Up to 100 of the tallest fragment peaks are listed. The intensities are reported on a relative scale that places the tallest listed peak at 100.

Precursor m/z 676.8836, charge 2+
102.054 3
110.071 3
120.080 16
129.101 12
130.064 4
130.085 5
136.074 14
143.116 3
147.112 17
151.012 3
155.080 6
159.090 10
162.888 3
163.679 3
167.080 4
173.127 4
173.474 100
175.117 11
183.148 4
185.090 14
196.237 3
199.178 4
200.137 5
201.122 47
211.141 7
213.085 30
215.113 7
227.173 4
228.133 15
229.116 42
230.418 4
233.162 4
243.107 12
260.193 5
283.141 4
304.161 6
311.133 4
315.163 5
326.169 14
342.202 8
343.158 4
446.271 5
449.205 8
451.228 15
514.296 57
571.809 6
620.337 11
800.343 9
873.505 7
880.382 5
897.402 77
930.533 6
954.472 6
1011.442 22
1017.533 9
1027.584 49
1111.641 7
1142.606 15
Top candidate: IPDPGSINLWLK
Assignment confidence: very strong, 99%
Formula: C64H101N15O17 | Calculated mass: 1351.7500 Da | Precursor error: +2.0 ppm | Share of listed intensity explained: 30% | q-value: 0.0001 | Measured neutral mass: 1351.753 Da
Identified fragments:
| m/z | ion |
|---|---|
| 129.101 | y1-H2O |
| 130.085 | y1-NH3 |
| 147.112 | y1 |
| 159.090 | immonium W |
| 183.148 | a2 |
| 211.141 | b2 |
| 260.193 | y2 |
| 315.163 | SIN internal |
| 326.169 | b3 |
| 446.271 | y3 |
| 514.296 | y9²⁺ |
| 571.809 | y10²⁺ |
| 620.337 | y11²⁺ |
| 873.505 | y7 |
| 930.533 | y8 |
| 1027.584 | y9 |
| 1142.606 | y10 |

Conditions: The sample originates from Labeo rohita. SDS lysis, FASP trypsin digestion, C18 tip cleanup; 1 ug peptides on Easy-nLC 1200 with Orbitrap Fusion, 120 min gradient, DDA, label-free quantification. Sample details: material: intestine tissue; treatment: vehicle (PBS injection); time: 48 hours post infection. Protease for the digest: trypsin. Instrument: Orbitrap Fusion, HCD.